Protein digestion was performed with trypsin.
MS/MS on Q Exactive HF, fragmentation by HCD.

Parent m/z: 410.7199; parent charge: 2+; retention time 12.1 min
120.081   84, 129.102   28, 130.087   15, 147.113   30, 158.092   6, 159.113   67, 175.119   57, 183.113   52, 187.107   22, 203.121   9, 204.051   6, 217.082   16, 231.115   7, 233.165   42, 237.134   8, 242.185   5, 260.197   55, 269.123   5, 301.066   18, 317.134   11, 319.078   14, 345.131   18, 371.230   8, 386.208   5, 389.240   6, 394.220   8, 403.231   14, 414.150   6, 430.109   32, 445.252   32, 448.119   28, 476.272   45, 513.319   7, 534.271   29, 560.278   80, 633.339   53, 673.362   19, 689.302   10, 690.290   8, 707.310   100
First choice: FLDAAQR
Probability: 0.98
Calculated mass: 819.4239 Da; Precursor error: +1.6 ppm; Matched intensity: 30%; Cleavages seen: 4 of 6; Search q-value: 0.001; Observed mass: 819.425 Da; Order not fixed by the main ion series: A4-Q6
Peak identities:
120.081   84 [Imm-F], 129.102   28 [unknown], 130.087   15 [unknown], 147.113   30 [unknown], 158.092   6 [y1-NH3], 159.113   67 [unknown], 175.119   57 [y1], 183.113   52 [unknown], 187.107   22 [unknown], 203.121   9 [unknown], 204.051   6 [unknown], 217.082   16 [unknown], 231.115   7 [unknown], 233.165   42 [a2], 237.134   8 [unknown], 242.185   5 [unknown], 260.197   55 [unknown], 269.123   5 [unknown], 301.066   18 [unknown], 317.134   11 [unknown], 319.078   14 [unknown], 345.131   18 [unknown], 371.230   8 [unknown], 386.208   5 [unknown], 389.240   6 [unknown], 394.220   8 [unknown], 403.231   14 [unknown], 414.150   6 [unknown], 430.109   32 [unknown], 445.252   32 [y4], 448.119   28 [unknown], 476.272   45 [unknown], 513.319   7 [unknown], 534.271   29 [unknown], 560.278   80 [y5], 633.339   53 [unknown], 673.362   19 [y6], 689.302   10 [unknown], 690.290   8 [unknown], 707.310   100 [unknown]